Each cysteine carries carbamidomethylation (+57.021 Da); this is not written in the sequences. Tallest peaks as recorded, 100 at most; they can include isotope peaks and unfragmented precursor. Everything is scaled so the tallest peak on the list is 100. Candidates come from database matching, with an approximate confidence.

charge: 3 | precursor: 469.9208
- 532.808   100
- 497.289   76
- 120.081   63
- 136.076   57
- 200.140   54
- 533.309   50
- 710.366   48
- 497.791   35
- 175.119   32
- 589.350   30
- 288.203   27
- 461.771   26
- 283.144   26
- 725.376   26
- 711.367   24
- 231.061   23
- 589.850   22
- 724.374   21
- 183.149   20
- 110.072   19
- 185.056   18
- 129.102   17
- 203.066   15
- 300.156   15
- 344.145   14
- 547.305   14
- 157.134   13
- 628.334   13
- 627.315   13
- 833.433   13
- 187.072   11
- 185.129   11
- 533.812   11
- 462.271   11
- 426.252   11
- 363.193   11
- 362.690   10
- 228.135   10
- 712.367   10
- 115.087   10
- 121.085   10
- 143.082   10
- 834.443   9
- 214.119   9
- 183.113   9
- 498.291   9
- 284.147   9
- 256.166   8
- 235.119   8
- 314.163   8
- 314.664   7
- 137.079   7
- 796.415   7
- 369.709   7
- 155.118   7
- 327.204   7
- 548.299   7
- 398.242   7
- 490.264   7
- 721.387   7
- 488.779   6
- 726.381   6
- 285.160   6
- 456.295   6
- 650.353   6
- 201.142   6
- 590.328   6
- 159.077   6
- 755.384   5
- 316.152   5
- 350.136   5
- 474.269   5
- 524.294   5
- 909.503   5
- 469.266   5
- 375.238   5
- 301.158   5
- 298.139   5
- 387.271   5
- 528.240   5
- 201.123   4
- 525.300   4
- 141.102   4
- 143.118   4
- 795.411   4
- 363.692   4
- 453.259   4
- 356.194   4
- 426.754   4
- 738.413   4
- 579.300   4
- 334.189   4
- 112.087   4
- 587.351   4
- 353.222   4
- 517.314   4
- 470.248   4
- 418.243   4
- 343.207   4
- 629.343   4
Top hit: DDLAAALAAAGHRR 99%
Chemical formula: C58H98N22O19; Theoretical neutral mass: 1406.7379 Da; Matched intensity: 42%
Peaks accounted for:
110.072 immonium H
112.087 immonium R-NH3
175.119 y1
203.066 a2
214.119 internal AAA
231.061 b2
256.166 internal LAA
300.156 internal DLA
301.158 internal DLA iso1
316.152 a3
327.204 internal LAAA
334.189 y6(2+)
344.145 b3
369.709 y7(2+)
426.252 y8(2+)
426.754 y8(2+) iso1
453.259 y9-NH3(2+)
461.771 y9(2+)
462.271 y9(2+) iso1
488.779 y10-NH3(2+)
497.289 y10(2+)
497.791 y10(2+) iso1
498.291 y10(2+) iso2
524.294 y11-NH3(2+)
532.808 y11(2+)
533.309 y11(2+) iso1
533.812 y11(2+) iso2
589.350 y12(2+)
589.850 y12(2+) iso1
650.353 y6-NH3
721.387 y7-NH3
738.413 y7
Likely co-fragmented peptide: FYGELAPHDLSR (3+, m/z 468.90): y3 375.238, y4 490.264, y6 724.374, y7 795.411

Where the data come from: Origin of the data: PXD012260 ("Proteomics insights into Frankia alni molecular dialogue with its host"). Source species: Frankia alni ACN14a. Proteomic profiling of the nitrogen-fixing actinobacterium Frankia alni ACN14a to define proteins involved in its molecular dialogue with its actinorhizal plant host. The protease here was trypsin. The mass spectrometer used for acquisition was Q Exactive.